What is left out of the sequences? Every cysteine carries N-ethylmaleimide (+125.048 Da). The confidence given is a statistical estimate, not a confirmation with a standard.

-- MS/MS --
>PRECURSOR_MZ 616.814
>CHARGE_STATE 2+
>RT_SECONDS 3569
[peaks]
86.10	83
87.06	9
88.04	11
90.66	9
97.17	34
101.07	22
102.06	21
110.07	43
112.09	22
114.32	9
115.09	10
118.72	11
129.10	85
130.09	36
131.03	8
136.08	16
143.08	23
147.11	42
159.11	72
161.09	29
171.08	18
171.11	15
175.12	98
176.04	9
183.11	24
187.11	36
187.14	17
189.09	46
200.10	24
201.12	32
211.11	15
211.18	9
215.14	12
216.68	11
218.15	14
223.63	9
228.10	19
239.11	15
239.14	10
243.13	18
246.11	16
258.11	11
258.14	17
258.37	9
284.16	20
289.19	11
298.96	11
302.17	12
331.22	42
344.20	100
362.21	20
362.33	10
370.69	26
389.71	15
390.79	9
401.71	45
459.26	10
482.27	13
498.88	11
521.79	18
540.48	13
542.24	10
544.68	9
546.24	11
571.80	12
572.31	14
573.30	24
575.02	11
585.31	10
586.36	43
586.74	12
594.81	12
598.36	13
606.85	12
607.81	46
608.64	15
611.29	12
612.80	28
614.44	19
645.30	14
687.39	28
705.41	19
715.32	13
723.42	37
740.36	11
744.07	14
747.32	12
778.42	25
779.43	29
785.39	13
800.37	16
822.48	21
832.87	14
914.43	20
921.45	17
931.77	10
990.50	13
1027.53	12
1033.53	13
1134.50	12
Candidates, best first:
- STLEDLNERR: very high, 99%
Mods: none
Protein match: Calcium-transporting ATPase (PMCA, Q59DP9)
Assignments:
86.10  imm. L/I
87.06  imm. N
88.04  imm. D
102.06  imm. E
112.09  imm. R-NH3
161.09  a(2)
171.08  b(2)-H2O
175.12  y(1)
189.09  b(2)
284.16  b(3)-H2O
302.17  b(3)
331.22  y(2)
344.20  y(5)++
401.71  y(6)++
546.24  b(5)
573.30  y(9)++
607.81  prec-H2O++
687.39  y(5)
785.39  y(6)-NH3
914.43  y(7)-NH3
1027.53  y(8)-NH3

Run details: Sampled organism(s): Drosophila melanogaster. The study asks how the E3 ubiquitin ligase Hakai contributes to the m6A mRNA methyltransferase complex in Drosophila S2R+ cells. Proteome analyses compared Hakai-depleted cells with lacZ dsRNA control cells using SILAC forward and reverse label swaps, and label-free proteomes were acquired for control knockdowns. Experimental condition: strain: S2R+; material: cells; genotype: control knockdown (lacZ dsRNA). Enzyme used for proteolysis: trypsin. Fragmentation was carried out by HCD, with Q Exactive Plus as the instrument.